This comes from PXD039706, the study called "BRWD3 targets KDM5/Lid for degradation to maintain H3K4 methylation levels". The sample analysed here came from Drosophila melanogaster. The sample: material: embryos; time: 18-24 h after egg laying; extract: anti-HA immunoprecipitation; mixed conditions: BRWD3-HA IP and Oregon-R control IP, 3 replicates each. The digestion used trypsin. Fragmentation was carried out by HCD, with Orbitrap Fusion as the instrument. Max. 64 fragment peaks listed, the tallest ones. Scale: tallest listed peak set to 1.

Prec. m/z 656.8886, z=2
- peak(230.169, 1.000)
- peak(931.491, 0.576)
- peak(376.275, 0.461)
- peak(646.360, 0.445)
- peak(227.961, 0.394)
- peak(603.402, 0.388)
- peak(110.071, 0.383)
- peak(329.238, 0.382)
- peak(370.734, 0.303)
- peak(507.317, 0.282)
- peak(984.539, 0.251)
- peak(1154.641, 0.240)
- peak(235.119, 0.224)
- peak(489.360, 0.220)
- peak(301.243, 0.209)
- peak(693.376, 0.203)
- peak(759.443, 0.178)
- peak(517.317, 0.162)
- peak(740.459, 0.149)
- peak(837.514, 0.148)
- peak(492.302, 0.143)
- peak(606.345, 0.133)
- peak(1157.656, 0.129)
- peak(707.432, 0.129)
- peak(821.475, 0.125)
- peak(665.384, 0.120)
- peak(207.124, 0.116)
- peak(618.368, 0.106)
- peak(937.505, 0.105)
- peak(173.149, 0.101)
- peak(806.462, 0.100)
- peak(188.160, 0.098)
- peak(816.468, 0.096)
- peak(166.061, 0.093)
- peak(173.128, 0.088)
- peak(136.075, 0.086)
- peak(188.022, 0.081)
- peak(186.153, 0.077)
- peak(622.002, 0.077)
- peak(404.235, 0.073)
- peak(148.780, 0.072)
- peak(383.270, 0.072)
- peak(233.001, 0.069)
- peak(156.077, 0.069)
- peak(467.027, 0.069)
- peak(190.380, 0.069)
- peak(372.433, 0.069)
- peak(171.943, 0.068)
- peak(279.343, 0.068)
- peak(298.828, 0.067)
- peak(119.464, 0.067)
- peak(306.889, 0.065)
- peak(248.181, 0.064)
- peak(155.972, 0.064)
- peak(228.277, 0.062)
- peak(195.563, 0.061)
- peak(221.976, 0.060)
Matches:
  [TMT6plex]-VYNSIMK[TMT6plex] - 99%
Modified residues: a TMT 6/10/11-plex tag on the N-terminus and a TMT 6/10/11-plex tag on K7; Error: +0.0 ppm; Matched intensity: 38%; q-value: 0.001; Precursor neutral mass: 1311.763 Da; Residues whose order the peaks leave open: none
Peak annotations:
immonium Y	136.08
cleaved tag	230.17
a1	301.24
b1	329.24
y1	376.28
b2	492.30
y2	507.32
b3	606.35
a4	665.38
b4	693.38
y4	707.43
b5	806.46
y5	821.48
b6	937.51
y6	984.54